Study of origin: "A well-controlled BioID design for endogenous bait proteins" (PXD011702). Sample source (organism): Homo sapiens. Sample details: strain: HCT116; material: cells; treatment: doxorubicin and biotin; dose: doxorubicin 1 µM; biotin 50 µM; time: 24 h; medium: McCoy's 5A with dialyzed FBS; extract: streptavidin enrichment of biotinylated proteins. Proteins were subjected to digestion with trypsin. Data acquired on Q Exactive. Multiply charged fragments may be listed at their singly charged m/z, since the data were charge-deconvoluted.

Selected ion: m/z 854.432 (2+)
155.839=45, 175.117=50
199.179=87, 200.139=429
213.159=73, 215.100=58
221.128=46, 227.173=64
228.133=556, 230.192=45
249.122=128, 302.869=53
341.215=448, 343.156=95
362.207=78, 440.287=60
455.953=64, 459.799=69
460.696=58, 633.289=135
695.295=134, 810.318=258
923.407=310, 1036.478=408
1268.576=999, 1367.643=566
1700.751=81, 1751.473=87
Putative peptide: NLLVTMLIDQLC[Cysteinyl]GR - 0.85
Modifications: cysteinylation on C12; Molecular formula: C71H126N20O22S3; Calculated mass: 1706.8518 Da; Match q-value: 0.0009; Taxon: Homo sapiens; Observed mass: 1706.849 Da
Annotated peaks: y(1) at 175.117; int LL-CO at 199.179; a(2) at 200.139; int LV at 213.159; int LL at 227.173; b(2) at 228.133; b(3) at 341.215; b(4) at 440.287; y(5) at 695.295; y(6) at 810.318; y(7) at 923.407; y(8) at 1036.478; y(10) at 1268.576; y(11) at 1367.643